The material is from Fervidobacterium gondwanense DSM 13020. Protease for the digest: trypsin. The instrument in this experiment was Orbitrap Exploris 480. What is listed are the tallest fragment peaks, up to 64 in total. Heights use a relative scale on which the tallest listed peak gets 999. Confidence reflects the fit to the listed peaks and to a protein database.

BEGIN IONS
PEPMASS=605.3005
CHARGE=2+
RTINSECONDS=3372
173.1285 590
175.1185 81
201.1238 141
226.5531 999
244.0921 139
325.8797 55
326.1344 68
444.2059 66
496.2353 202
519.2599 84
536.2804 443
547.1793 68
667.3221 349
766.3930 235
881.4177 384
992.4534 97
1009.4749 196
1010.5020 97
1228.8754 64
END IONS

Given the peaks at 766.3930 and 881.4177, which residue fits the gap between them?
For a gap of 115.0247, the match is aspartate (D), with residue mass 115.0269.

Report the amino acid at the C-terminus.
Arginine (R)

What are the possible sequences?
SLQDVMPTYR
Estimated confidence: secure, 99%
Other candidates: none close

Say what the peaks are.
  173.1285 a2
  175.1185 y1
  201.1238 b2
  244.0921 internal QD
  444.2059 b4
  496.2353 y8-18(2+)
  519.2599 y4-17
  536.2804 y4
  667.3221 y5
  766.3930 y6
  881.4177 y7
  992.4534 y8-17
  1009.4749 y8

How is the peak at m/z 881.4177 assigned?
Ion y7 is the peak at m/z 881.4177: the last 7 residues (DVMPTYR), charge 1+.